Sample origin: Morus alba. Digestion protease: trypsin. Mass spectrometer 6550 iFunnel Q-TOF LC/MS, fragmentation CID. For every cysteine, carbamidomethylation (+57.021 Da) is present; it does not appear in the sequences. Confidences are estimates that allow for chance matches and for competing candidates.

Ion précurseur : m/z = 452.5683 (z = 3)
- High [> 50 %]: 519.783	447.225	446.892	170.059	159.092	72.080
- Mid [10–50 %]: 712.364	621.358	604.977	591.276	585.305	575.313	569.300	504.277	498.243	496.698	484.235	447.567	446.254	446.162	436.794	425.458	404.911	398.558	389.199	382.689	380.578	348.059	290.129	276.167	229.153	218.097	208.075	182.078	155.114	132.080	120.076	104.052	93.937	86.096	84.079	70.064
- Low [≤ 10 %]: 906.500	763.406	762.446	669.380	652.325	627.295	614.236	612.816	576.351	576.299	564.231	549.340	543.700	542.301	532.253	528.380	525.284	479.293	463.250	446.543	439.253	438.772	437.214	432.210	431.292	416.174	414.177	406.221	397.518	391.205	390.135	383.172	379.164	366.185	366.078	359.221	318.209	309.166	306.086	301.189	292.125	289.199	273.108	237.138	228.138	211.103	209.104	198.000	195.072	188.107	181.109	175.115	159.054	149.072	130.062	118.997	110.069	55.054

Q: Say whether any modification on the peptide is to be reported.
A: No modification to report.

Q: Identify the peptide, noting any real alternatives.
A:
- WMLNVHAIDTR: 99%

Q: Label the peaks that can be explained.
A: 175.115 -> y1; 276.167 -> y2; 504.277 -> y4; 575.313 -> y5; 712.364 -> y6; 406.221 -> y7^2+; 463.250 -> y8^2+; 309.166 -> y8^3+; 519.783 -> y9^2+; 585.305 -> y10^2+; 576.299 -> y10-H2O^2+; 627.295 -> b5-NH3; 532.253 -> b9-NH3^2+; 290.129 -> a2; 446.892 -> p-NH3^3+; 437.214 -> internal HAID; 72.080 -> immonium V; 86.096 -> immonium L/I; 104.052 -> immonium M; 110.069 -> immonium H; 159.092 -> immonium W; 447.225 -> p-NH3^3+ iso1